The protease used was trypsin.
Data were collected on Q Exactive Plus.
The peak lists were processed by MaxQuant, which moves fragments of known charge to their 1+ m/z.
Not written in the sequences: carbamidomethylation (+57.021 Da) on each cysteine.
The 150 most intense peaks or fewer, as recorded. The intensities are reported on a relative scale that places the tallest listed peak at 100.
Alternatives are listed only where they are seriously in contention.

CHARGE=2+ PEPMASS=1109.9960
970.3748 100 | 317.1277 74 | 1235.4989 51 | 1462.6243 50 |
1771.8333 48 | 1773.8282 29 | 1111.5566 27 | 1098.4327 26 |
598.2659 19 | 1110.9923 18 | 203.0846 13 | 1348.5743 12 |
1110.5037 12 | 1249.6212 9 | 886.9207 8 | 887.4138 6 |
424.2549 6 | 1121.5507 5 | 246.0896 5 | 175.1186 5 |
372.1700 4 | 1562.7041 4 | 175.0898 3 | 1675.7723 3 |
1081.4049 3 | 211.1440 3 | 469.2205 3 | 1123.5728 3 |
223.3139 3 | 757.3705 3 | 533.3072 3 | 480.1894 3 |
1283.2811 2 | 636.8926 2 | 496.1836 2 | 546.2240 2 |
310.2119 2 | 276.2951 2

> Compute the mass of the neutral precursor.
Using (m/z − 1.00728) × 2, the mass is 2217.977 Da.

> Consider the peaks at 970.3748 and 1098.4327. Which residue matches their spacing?
Peak-to-peak difference 128.0579; matches glutamine (Q), residue mass 128.0586.

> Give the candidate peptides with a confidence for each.
AMNMPLVNIHQPCDEYMR 99%

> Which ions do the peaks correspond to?
y1 175.1186, y3 469.2205, y4 598.2659, y7 970.3748, y8 1098.4327, y9 1235.4989, y10 1348.5743, y11 1462.6243, y14 1771.8333, b2 203.0846, b3 317.1277, b7 757.3705, b10 1121.5507, b11 1249.6212, y8-NH3 1081.4049, a2 175.0898, PL internal 211.1440, MN internal 246.0896, PLV internal 310.2119, PLVN internal 424.2549

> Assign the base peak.
The peak at m/z 970.3748 comes from y7, that is, the last 7 residues (PCDEYMR), charge 1+.